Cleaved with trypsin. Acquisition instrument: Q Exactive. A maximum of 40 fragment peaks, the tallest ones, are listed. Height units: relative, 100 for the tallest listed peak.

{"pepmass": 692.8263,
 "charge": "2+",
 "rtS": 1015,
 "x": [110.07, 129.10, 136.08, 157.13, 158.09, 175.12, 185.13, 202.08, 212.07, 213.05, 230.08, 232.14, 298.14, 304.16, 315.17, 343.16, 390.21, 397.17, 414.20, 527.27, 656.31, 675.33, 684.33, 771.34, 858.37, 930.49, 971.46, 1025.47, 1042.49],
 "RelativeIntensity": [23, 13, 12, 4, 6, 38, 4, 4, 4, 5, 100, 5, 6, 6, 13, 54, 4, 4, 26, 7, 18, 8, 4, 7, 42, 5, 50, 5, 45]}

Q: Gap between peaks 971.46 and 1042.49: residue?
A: Gap 71.03: alanine (A), residue mass 71.04.

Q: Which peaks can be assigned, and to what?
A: 175.12 is y1 +R; 390.21 is y3 +NT; 656.31 is y5 +EH; 771.34 is y6 +D; 971.46 is y8 +LS; 1042.49 is y9 +A; 230.08 is b2 +DN; 343.16 is b3 +I; 414.20 is b4 +A; 158.09 is y1-NH3; 1025.47 is y9-NH3; 212.07 is b2-H2O; 213.05 is b2-NH3; 397.17 is b4-NH3; 202.08 is a2; 315.17 is a3; 157.13 is int(IA-CO); 185.13 is int(IA); 110.07 is imm. H

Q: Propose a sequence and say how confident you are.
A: DNIALSDEHNTR
Match confidence: 0.99
Other possibilities: none

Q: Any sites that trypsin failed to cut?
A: The peptide contains none.

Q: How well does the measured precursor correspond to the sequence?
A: The calculated m/z is 692.8262, so the error is +0.1 ppm.